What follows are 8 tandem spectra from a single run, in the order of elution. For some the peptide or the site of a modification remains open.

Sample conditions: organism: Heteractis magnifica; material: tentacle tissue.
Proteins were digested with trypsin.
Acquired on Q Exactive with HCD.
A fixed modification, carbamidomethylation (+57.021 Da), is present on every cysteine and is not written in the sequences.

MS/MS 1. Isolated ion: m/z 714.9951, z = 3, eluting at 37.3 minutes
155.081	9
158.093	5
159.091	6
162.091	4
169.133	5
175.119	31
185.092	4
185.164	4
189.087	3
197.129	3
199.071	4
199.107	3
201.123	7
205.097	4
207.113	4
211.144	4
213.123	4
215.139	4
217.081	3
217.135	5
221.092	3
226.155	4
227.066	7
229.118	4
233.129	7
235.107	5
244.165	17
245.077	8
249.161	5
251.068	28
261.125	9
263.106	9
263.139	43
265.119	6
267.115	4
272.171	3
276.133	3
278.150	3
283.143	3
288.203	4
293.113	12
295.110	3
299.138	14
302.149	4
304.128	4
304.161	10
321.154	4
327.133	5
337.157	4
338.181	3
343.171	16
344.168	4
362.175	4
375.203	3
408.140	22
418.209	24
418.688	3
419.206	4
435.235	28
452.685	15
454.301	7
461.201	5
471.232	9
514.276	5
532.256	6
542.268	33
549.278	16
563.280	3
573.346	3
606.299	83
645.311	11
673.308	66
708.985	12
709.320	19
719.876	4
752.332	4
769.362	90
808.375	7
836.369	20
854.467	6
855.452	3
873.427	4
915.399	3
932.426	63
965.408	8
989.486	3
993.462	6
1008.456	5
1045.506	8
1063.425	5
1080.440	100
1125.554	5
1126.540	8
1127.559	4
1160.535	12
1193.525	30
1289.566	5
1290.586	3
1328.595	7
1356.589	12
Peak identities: 158.093 y1-NH3, 175.119 y1, 321.154 y2-NH3, 338.181 y2, 343.171 b3, 408.140 int. YED, 418.209 y3-NH3, 435.235 y3, 471.232 b4, 514.276 a5, 532.256 y4-NH3, 542.268 b5, 549.278 y4, 606.299 y5, 752.332 y6-NH3, 769.362 y6, 915.399 y7-NH3, 932.426 y7, 1045.506 y8, 1160.535 y9
Top candidate: RADQAM(+15.99)YEDLYYGNPYR as its M+2 isotope [fairly confident, 90%]

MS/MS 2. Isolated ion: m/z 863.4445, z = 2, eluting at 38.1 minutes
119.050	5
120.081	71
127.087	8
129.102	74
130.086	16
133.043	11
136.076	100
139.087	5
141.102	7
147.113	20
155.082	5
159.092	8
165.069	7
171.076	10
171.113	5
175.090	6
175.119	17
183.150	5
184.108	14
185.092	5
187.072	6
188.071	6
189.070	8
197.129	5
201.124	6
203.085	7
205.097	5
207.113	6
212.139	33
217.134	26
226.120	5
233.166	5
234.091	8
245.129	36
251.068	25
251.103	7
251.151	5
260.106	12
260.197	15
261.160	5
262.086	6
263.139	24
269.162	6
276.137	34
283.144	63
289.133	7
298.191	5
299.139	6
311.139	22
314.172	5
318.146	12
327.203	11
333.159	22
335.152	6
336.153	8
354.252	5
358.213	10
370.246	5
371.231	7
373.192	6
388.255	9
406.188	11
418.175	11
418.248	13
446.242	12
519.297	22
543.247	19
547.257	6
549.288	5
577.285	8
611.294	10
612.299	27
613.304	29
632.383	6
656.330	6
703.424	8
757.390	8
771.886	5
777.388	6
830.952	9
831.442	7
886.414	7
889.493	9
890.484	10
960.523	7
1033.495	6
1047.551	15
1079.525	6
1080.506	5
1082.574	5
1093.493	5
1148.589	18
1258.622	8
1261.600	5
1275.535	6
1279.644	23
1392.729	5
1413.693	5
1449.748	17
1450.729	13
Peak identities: 129.102 y1-H2O, 130.086 y1-NH3, 147.113 y1, 212.139 b2-CH4SO, 260.197 y2, 269.162 b3-CH4SO, 276.137 b2, 333.159 b3, 370.246 y3-H2O, 371.231 y3-NH3, 388.255 y3, 418.248 a4, 446.242 b4, 547.257 b11^2, 549.288 a5, 577.285 b5, 632.383 y5, 703.424 y6, 889.493 y8, 960.523 y9, 1047.551 y10, 1093.493 b11, 1148.589 y11, 1279.644 y12, 1392.729 y13, 1449.748 y14
Top candidate: M(+15.99)KGIMTSAGEAMLQIK as its M+1 isotope [confident, 98%]

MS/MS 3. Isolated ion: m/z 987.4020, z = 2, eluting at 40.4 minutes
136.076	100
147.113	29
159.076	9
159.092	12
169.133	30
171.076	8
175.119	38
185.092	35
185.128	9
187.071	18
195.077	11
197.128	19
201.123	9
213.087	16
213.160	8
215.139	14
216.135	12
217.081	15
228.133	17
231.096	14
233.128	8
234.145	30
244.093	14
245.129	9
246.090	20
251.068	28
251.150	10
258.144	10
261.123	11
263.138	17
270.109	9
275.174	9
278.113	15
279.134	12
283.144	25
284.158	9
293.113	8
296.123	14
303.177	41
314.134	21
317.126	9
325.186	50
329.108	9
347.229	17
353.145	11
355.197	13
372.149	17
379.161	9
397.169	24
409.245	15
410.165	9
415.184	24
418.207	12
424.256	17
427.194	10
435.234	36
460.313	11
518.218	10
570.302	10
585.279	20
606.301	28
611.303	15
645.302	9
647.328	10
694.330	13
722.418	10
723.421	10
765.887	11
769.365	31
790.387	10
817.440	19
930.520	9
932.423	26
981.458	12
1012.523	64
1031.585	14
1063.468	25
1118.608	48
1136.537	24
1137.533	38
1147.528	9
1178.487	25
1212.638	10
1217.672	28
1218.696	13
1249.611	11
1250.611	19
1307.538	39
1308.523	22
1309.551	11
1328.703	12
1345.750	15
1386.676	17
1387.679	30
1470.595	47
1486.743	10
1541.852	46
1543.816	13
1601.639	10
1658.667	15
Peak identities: 136.076 Imm-Y, 159.076 a2, 175.119 y1, 187.071 b2, 317.126 int. QGM, 372.149 b4, 418.207 y3-NH3, 435.234 y3, 606.301 y5, 769.365 y6, 932.423 y7, 1063.468 y8, 1178.487 y9, 1307.538 y10, 1470.595 y11, 1601.639 y12, 1658.667 y13
Top candidate: ADQGMYEDMYYGNPYR as its M+1 isotope [confident, 99%]

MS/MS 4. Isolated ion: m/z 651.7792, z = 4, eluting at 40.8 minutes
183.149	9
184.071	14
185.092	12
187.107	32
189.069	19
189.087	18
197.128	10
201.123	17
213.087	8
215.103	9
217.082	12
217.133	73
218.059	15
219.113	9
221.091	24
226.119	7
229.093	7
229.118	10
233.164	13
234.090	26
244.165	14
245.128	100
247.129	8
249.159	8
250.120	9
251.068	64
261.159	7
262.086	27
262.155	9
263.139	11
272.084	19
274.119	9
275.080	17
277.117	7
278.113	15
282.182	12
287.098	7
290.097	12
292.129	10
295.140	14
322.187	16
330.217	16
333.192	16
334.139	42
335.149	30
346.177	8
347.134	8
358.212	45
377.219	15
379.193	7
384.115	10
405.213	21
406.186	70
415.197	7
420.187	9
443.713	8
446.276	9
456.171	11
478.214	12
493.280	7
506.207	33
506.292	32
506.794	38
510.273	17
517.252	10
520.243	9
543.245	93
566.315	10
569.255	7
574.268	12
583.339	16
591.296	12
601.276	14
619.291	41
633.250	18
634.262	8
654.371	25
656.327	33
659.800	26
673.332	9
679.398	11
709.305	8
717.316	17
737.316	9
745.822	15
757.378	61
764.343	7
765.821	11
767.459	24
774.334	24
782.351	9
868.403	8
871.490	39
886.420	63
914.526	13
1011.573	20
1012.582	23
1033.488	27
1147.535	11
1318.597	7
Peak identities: 234.090 a2, 262.086 b2, 275.080 int. GGC, 278.113 int. YGG, 287.098 int. N(+0.98)GN, 322.187 int. LHA, 335.149 y2, 346.177 int. TPF, 358.212 int. PFI, 379.193 y6^2, 406.186 y3, 443.713 y7^2, 478.214 a4, 506.207 b4, 517.252 y8^2, 543.245 y4, 574.268 y9^2, 591.296 a5, 601.276 b5-H2O, 619.291 b5, 656.327 y5, 659.800 y11^2, 717.316 y12^2, 737.316 y13-NH3^2, 745.822 y13^2, 757.378 y6, 764.343 b6-H2O, 765.821 y14-NH3^2, 774.334 y14^2, 782.351 b6, 868.403 y7-H2O, 886.420 y7, 1033.488 y8, 1147.535 y9, 1318.597 y11
Top candidate: CTPFIYGGCGGN(+0.98)GNNFETLHACR as its M+1 isotope [fairly confident, 90%]

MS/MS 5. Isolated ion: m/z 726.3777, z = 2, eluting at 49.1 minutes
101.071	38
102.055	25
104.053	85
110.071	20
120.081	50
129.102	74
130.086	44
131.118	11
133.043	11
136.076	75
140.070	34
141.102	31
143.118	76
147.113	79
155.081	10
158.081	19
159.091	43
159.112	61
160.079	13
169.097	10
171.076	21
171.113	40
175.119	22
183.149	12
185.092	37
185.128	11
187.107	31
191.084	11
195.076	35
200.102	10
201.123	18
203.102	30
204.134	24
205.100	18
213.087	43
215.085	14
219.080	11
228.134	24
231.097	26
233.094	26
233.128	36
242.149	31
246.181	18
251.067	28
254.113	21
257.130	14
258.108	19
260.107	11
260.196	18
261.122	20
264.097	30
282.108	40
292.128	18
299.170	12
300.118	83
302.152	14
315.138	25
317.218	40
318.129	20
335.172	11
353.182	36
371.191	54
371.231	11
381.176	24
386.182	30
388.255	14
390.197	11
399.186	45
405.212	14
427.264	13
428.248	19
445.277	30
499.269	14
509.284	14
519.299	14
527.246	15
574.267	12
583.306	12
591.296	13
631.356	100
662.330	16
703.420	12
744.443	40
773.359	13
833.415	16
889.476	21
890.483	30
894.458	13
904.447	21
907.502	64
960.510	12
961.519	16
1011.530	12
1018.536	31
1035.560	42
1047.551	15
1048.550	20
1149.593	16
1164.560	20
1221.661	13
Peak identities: 101.071 Imm-Q, 102.055 Imm-E, 104.053 Imm-M, 129.102 y1-H2O, 130.086 y1-NH3, 143.118 a2, 147.113 y1, 171.113 b2, 260.196 y2, 302.152 b3, 371.231 y3-NH3, 388.255 y3, 703.420 y6, 889.476 y8, 890.483 y8 13C, 960.510 y9, 961.519 y9 13C, 1047.551 y10, 1048.550 y10 13C
Top candidate: GIMTSAGEAMLQIK as its M+2 isotope [fairly confident, 95%]

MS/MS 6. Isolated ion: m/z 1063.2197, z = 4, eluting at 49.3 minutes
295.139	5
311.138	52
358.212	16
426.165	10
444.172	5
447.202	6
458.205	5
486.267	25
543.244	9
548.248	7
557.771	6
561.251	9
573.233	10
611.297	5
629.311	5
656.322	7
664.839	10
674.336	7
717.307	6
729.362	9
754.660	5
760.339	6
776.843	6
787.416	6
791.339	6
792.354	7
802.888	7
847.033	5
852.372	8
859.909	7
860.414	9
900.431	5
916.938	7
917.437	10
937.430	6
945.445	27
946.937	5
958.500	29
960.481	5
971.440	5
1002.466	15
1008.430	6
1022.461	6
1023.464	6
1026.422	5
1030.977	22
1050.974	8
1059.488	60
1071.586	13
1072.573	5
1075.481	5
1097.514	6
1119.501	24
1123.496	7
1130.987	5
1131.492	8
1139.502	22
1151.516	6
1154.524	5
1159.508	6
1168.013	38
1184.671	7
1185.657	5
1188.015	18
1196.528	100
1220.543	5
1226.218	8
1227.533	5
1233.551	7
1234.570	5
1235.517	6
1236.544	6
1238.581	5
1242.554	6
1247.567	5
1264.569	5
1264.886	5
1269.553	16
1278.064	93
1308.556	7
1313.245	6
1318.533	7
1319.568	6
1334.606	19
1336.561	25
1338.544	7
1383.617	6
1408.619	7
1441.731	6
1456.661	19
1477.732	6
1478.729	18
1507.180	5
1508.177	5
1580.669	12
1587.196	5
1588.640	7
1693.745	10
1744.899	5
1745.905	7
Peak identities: 311.138 b2, 458.205 b3, 573.233 b4, 629.311 y10^2, 717.307 b12^2, 760.339 y19^3, 1050.974 y18-H2O^2, 1075.481 b9, 1130.987 y19-H2O^2, 1131.492 y19-NH3^2, 1159.508 y20-H2O^2, 1188.015 y21-H2O^2, 1226.218 y32^3, 1235.517 b10, 1264.569 y33^3, 1269.553 y22-H2O^2, 1308.556 a11, 1318.533 b11-H2O, 1336.561 b11, 1408.619 y24^2, 1580.669 b13, 1693.745 b14
Top candidate: FYFDSETGKCTPFIYGGCEGNGNNFETLHACRAICR as its M+1 isotope [leaning, 75%]; else FYFDSETGKCTPFIYGGCEGN(+0.98)GNNFETLHACRAICR [doubtful, 10%]
The extra dalton could be deamidation or an isotope peak.

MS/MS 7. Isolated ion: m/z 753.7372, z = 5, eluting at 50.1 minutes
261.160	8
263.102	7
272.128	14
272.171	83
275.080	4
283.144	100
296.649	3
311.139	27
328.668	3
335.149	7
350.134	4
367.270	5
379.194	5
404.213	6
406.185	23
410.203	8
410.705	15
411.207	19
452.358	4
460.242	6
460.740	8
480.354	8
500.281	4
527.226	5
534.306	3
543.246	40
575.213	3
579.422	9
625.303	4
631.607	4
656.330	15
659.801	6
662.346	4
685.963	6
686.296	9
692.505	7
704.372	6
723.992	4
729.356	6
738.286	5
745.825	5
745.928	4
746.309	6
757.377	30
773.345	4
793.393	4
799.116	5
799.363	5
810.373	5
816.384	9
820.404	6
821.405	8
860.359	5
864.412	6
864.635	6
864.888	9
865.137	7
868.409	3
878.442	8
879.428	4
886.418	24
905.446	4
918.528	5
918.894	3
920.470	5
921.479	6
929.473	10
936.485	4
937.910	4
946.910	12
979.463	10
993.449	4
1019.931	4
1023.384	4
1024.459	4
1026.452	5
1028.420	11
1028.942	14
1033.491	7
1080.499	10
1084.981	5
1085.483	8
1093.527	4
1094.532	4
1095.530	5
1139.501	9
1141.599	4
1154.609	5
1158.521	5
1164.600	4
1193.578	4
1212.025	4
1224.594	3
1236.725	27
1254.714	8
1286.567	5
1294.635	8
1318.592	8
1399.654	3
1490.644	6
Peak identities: 272.128 y4^2, 275.080 int. GGC, 283.144 a2, 311.139 b2, 328.668 y5^2, 335.149 y2, 350.134 int. FDS, 379.194 y6^2, 406.185 y3, 543.246 y4, 631.607 y17^3, 656.330 y5, 659.801 y11^2, 685.963 y18^3, 686.296 y18^3 13C, 745.825 y13^2, 757.377 y6, 810.373 y21^3, 868.409 y7-H2O, 886.418 y7, 937.910 y17-H2O^2, 946.910 y17^2, 1019.931 y18-NH3^2, 1033.491 y8, 1084.981 y19^2, 1085.483 y19^2 13C, 1158.521 y20^2, 1318.592 y11, 1490.644 y13
Top candidate: FYFDSETGKCTLFLYGGCKGN(+0.98)GNNFETLHACR [fairly confident, 90%]

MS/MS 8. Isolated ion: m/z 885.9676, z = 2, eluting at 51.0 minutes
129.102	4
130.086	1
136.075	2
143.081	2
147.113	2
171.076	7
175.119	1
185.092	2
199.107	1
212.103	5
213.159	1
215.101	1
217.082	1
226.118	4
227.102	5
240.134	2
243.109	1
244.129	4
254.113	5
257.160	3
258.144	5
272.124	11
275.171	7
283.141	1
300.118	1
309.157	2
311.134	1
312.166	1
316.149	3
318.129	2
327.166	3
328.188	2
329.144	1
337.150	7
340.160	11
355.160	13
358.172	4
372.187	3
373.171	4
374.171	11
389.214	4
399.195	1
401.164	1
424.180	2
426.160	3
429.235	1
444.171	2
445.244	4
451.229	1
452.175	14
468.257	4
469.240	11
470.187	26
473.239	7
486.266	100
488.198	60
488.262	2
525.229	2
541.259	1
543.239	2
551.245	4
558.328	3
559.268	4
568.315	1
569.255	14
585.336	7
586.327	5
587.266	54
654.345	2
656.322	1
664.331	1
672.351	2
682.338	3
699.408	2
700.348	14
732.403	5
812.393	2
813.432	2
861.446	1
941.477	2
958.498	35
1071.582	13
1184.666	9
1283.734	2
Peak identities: 129.102 y1-H2O, 130.086 y1-NH3, 143.081 a2, 147.113 y1, 171.076 b2, 199.107 int. PE-CO, 212.103 int. PN, 213.159 int. VI, 215.101 int. DV, 217.082 int. TD, 227.102 int. PE, 243.109 int. NQ, 244.129 a3, 254.113 b3-H2O, 257.160 y2-H2O, 258.144 y2-NH3, 272.124 b3, 275.171 y2, 300.118 int. TTD-H2O, 316.149 int. TDV, 318.129 int. TTD, 328.188 int. DVI, 340.160 int. PNQ, 355.160 b4-H2O, 372.187 y3-NH3, 373.171 b4, 374.171 int. PEF, 389.214 y3, 429.235 int. TDVI, 468.257 y4-H2O, 469.240 y4-NH3, 470.187 b5-H2O, 473.239 int. PEFV, 486.266 y4, 488.198 b5, 559.268 a6, 569.255 b6-H2O, 585.336 y5, 587.266 b6, 672.351 a7, 682.338 b7-H2O, 700.348 b7, 732.403 y6, 813.432 b8, 861.446 y7, 941.477 y8-NH3, 958.498 y8, 1071.582 y9, 1184.666 y10, 1283.734 y11
Top candidate: (+26.02)-SGTTDVILPEFVPNQK [fairly confident, 90%]